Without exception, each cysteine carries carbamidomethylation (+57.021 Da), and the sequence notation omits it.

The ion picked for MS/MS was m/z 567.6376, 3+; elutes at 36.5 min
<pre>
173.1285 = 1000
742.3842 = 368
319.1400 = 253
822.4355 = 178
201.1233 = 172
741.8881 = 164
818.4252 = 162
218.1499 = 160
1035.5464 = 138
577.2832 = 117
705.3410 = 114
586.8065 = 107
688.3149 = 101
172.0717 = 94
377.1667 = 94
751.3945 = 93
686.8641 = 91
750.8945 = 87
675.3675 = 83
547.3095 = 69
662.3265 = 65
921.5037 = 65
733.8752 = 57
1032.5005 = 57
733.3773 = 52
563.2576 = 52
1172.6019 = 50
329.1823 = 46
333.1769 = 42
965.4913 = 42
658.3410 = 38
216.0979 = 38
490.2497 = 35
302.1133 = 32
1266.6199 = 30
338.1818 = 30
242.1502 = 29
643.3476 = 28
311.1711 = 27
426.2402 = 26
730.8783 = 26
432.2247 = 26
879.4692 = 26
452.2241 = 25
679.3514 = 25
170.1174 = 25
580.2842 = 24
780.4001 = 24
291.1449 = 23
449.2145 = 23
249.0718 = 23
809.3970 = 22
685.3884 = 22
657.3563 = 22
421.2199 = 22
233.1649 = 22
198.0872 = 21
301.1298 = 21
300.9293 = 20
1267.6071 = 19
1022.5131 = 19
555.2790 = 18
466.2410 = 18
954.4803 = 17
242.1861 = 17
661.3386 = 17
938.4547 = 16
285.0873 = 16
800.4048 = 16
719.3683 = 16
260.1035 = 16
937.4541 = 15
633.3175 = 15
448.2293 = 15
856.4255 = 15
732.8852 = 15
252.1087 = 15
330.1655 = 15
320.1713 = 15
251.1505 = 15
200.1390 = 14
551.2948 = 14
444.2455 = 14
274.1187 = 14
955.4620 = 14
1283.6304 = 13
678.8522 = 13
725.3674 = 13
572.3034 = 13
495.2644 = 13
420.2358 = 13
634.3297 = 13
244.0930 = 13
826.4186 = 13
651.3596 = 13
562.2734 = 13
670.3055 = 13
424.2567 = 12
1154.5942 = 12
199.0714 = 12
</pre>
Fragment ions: 218.15 (y2) | 333.18 (y3) | 547.31 (y4) | 675.37 (y5) | 822.44 (y6) | 921.50 (y7) | 1035.55 (y8) | 1172.60 (y9) | 586.81 (y9(2+)) | 643.35 (y10(2+)) | 686.86 (y11(2+)) | 750.89 (y12(2+)) | 201.12 (b2) | 329.18 (b3) | 780.40 (b7) | 879.47 (b8) | 1154.59 (b10) | 742.38 (b12(2+)) | 200.14 (y2-H2O) | 657.36 (y5-H2O) | 658.34 (y5-NH3) | 741.89 (y12-H2O(2+)) | 311.17 (b3-H2O) | 733.38 (b12-H2O(2+)) | 173.13 (a2) | 198.09 (QS-H2O internal) | 216.10 (QS internal) | 242.15 (LQ internal) | 251.15 (LH internal) | 252.11 (HN internal) | 320.17 (SLH-H2O internal) | 330.17 (K(hib)D internal) | 338.18 (SLH internal) | 452.22 (SLHN internal) | 466.24 (QSLH internal) | 733.88 (b12-H2O(2+) M+1) | 751.39 (y12(2+) M+1)
Assignment: SLQSLHNVFQK(hib)DAK
Est. probability: 0.90
Chemical formula: C75H121N21O24
Theoretical neutral mass: 1699.8893 Da
Precursor error: +1.0 ppm
Intensity explained: 62%
Bond coverage: 11 of 13

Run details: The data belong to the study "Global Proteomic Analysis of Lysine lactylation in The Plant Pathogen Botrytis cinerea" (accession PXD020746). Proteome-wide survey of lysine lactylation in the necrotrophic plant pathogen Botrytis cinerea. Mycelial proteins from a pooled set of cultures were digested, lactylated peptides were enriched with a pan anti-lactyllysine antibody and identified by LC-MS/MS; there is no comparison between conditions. Experimental condition: organism: Botrytis cinerea; strain: B05.10; material: mycelium; genotype: wild type; medium: YEPD; extract: anti-lactyllysine enriched tryptic peptides. Proteins were cut into peptides with trypsin. Fragmentation was carried out by HCD, with Q Exactive HF as the instrument.